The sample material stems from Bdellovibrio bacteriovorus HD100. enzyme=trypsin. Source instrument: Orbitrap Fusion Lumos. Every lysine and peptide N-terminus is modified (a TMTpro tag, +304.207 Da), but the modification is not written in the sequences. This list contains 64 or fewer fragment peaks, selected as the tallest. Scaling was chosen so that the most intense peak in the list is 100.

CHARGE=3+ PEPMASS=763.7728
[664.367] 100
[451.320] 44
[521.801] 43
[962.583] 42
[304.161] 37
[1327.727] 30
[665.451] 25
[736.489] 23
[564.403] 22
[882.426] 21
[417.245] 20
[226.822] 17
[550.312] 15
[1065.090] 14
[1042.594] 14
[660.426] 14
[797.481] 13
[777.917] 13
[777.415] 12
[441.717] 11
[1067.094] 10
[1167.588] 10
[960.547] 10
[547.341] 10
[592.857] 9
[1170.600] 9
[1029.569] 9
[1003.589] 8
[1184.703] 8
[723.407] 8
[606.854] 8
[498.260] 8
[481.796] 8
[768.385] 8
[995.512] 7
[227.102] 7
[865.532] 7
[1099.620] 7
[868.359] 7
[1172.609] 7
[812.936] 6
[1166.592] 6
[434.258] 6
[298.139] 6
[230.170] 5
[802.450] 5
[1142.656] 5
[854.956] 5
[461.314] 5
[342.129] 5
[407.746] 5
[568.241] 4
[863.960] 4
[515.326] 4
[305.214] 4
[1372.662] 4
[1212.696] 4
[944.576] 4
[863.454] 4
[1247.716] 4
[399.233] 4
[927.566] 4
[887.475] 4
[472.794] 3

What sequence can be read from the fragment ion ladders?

The precursor sits at m/z 763.7728 with charge 3+, so the neutral mass is 2288.297 Da.

y ions read from the C-terminal end; the starting point is water plus a proton (19.018):
y1 451.320: +432.302 = K(+304.21)
y2 564.403: +113.083 = L/I
y3 665.451: +101.048 = T
y4 736.489: +71.038 = A
y5 865.532: +129.043 = E
y6 962.583: +97.051 = P
y ion 1247.716: +285.133 = possibly E + R, or V + W
From the final y ion to the full peptide (MH+): 1041.59 = unidentified residues

b ladder from the N-terminus, baseline proton = 1.007:
b1 461.314: +460.307 = R with the terminal +304.21
b ion 927.566: +466.252 = unidentified residues
b ion 1042.594: +115.028 = D
b ion 1099.620: +57.026 = G
b ion 1212.696: +113.076 = L/I
b ion 1327.727: +115.031 = D

These singly charged ions give only part of the sequence: R[466.252 Da]DGLDPEATLK. L stands for leucine or isoleucine, which have the same mass.

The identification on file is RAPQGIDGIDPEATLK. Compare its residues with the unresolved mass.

APQGI accounts for the 466.252 gap (calc. 466.254).
Whole peptide: calculated 2288.299 Da, measured 2288.297.

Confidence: 0.99
Assigned peaks: int. PE 227.102; int. PEA 298.139; tag ion 305.214; int. DPE 342.129; b5-NH3++ 399.233; b5++ 407.746; y1+ 451.320; b1+ 461.314; y6-H2O++ 472.794; y6++ 481.796; b2-NH3+ 515.326; b7++ 521.801; b8++ 550.312; y2+ 564.403; b9++ 606.854; b10++ 664.367; y3+ 665.451; y4+ 736.489; b12++ 777.415; b12++ iso1 777.917; b13++ 812.936; b14++ 863.454; b14++ iso1 863.960; y5+ 865.532; b6+ 927.566; y6-H2O+ 944.576; y6+ 962.583; b7+ 1042.594; b8+ 1099.620; a9+ 1184.703; b9+ 1212.696; y9+ 1247.716; b10+ 1327.727